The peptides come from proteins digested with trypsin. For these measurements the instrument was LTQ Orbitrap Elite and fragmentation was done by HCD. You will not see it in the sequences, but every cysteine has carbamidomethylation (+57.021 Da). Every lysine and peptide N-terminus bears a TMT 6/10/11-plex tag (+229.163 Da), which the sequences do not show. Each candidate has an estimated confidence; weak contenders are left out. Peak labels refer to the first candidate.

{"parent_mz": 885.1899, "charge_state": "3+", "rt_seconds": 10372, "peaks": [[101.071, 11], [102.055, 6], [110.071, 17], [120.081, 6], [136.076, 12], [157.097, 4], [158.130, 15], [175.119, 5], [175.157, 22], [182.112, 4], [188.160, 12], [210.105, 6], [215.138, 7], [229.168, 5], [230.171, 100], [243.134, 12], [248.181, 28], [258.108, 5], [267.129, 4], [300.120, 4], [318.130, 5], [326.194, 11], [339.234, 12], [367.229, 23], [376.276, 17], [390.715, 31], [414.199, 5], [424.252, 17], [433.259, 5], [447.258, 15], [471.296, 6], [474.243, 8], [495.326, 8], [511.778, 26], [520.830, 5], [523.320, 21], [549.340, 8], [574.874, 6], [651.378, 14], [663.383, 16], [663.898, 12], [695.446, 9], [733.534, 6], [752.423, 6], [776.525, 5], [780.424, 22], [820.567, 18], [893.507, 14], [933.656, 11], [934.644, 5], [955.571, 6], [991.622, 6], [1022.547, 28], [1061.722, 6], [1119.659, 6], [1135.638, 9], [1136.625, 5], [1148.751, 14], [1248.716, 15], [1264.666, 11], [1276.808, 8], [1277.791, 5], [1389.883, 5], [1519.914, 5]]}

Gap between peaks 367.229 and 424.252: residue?
Delta = 57.023; match: glycine (G) (residue mass 57.021).

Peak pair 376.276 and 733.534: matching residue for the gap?
A difference of 357.258 is observed; it matches lysine (K) with a TMT 6/10/11-plex tag, residue mass 357.258.

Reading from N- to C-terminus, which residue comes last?
K, that is, lysine.

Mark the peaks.
- y1 +K, 376.276
- y2 +K, 733.534
- y3 +S, 820.567
- y4 +L, 933.656
- y5 +Q, 1061.722
- y6 +S, 1148.751
- y6²⁺, 574.874
- y7 +Q, 1276.808
- y8 +L, 1389.883
- y8²⁺, 695.446
- b1 +H, 367.229
- b2 +G, 424.252
- b3 +V, 523.320
- b4 +Q, 651.378
- b4²⁺, 326.194
- b5 +E, 780.424
- b5²⁺, 390.715
- b6 +L, 893.507
- b6²⁺, 447.258
- b7 +E, 1022.547
- b7²⁺, 511.778
- b8 +I, 1135.638
- b9 +E, 1264.666
- a1, 339.234
- a3, 495.326
- a5, 752.423
- int GV, 157.097
- int EL-CO, 215.138
- int EL, 243.134
- int QE, 258.108
- int GVQE, 414.199
- immonium Q, 101.071
- immonium E, 102.055
- immonium H, 110.071
- whole tag, 230.171

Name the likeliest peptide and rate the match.
#1 HGVQELEIELQSQLSKK | secure

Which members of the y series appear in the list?
y1, y2, y3, y4, y5, y6, y7 and y8.

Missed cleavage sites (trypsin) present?
1 altogether: after K16.

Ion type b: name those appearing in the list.
b1, b2, b3, b4, b5, b6, b7, b8 and b9.

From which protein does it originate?
Keratin, type I cytoskeletal 9 (KRT9, P35527, Homo sapiens), residues 375 to 391.